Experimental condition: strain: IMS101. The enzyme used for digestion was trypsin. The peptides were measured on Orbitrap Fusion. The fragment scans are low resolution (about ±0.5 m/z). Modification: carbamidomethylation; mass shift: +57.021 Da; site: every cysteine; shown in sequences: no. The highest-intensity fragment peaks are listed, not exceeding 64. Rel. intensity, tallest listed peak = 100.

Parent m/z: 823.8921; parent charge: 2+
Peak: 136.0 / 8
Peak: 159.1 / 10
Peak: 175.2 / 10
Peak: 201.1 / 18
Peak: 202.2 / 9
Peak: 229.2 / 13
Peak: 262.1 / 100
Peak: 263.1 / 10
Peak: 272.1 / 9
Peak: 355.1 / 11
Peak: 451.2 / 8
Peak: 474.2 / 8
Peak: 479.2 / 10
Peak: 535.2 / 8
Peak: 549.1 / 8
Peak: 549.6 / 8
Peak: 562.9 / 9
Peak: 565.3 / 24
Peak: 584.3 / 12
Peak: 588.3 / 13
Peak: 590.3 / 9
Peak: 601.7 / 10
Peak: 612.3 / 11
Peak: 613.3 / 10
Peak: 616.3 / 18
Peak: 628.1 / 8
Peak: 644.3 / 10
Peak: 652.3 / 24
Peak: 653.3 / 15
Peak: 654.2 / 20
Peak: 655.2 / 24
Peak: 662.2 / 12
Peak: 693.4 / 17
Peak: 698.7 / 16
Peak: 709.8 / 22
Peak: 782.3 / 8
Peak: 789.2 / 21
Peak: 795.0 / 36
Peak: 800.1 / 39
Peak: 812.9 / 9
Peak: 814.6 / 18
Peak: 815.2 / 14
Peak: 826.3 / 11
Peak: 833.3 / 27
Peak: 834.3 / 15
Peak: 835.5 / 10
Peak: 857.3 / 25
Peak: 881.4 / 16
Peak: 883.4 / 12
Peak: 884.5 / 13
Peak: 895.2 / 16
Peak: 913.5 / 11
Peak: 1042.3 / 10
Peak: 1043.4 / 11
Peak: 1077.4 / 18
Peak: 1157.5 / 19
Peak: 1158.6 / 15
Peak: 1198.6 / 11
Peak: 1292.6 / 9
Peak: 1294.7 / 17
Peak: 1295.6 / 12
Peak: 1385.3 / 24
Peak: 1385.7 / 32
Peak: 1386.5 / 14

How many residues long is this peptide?
Its length is 13 residues.

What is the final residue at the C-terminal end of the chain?
Arginine (R)

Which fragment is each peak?
y(1) (175.2), y(2) (262.1), y(10)++ (652.3), y(11)++ (709.8), b(2) (229.2), b(7) (857.3), b(9) (1157.5), b(11) (1385.7), a(2) (201.1), imm. W (159.1), b(9) iso1 (1158.6), b(11) iso1 (1386.5)

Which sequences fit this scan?
#1 VEDELRDNWIDSR | 0.99

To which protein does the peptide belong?
Gas vesicle protein GvpN (Tery_2329, Q112M3), residues 97 to 109.

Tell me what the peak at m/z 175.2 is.
m/z: 175.2 | Ion: y(1) | Description: the last residue (R), charge 1+

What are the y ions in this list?
y1, y2, y10 and y11.